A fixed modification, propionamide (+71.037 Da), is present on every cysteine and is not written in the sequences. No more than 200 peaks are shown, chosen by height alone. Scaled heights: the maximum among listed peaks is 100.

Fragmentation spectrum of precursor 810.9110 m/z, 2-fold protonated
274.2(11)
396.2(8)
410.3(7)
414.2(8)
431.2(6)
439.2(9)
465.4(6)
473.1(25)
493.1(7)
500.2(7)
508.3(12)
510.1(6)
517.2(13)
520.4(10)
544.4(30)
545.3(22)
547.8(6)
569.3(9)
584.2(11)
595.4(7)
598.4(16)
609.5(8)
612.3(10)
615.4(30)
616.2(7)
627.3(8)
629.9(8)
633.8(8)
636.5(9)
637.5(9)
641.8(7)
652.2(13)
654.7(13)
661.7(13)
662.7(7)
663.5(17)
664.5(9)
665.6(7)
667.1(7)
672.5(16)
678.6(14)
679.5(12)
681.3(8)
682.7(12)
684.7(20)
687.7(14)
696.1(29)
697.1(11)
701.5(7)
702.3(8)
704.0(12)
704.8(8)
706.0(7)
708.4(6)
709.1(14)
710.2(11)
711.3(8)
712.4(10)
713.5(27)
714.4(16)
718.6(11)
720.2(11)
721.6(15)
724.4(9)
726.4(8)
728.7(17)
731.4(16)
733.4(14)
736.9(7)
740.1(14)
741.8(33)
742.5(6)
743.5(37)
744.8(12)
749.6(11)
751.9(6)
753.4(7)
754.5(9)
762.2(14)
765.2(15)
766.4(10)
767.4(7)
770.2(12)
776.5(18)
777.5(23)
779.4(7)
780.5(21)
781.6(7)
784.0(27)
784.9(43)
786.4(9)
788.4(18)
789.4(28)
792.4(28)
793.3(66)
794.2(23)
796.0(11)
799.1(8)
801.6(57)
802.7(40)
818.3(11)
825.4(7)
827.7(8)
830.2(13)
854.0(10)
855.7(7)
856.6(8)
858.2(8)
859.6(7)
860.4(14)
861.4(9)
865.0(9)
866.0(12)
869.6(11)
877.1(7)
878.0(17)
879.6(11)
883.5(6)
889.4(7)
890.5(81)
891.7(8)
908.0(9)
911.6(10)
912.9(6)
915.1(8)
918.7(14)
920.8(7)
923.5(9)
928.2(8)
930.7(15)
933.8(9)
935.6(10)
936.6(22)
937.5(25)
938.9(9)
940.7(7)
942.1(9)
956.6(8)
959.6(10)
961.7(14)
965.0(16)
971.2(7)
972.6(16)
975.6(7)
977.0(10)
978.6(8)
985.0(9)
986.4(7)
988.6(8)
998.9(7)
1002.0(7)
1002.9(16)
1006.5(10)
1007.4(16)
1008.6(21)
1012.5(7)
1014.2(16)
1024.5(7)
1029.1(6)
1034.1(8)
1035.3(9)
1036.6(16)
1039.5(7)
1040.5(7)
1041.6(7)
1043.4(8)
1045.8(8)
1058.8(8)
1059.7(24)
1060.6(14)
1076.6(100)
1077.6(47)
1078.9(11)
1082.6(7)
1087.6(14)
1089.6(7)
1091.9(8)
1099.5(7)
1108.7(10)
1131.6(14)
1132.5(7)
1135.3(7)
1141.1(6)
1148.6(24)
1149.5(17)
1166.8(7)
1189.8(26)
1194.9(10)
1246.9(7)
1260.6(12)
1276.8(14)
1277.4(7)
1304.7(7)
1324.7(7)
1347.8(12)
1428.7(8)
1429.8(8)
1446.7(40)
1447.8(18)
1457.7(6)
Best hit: TESNLWFQAAQAVR
Confidence in the match: 99%
Modifications: none; Molecular formula: C72H109N21O22; Calculated monoisotopic mass: 1619.8056 Da; Explained intensity: 23%; Bonds covered: 9 of 13; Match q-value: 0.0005; Stretches of unproven order: T1-N4, Q11-A12
Interpreted peaks:
y2	274.2
b4-H2O	414.2
a5	517.2
y5	544.4
y10++	595.4
y6	615.4
y6 M+1	616.2
y7-NH3	726.4
b6	731.4
y7	743.5
precursor-H2O++	801.6
b7-H2O	860.4
y8	890.5
b8	1006.5
y9	1076.6
y9 M+1	1077.6
b10-NH3	1131.6
b10-NH3 M+1	1132.5
b10	1148.6
b10 M+1	1149.5
y10	1189.8
b13-H2O	1428.7
b13	1446.7
b13 M+1	1447.8

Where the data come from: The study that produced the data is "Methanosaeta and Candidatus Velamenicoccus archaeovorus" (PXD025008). Recorded for this sample: run type: fraction series; organism: Methanosaeta and Candidatus Velamenicoccus archaeovorus (enrichment culture); material: cells; medium: methanogenic medium with limonene as carbon source; fraction: gel slice 01. Peptides were generated by digestion with trypsin. Instrument: LTQ Orbitrap Velos, CID. Fragment masses are of low resolution, good to about 0.5 m/z.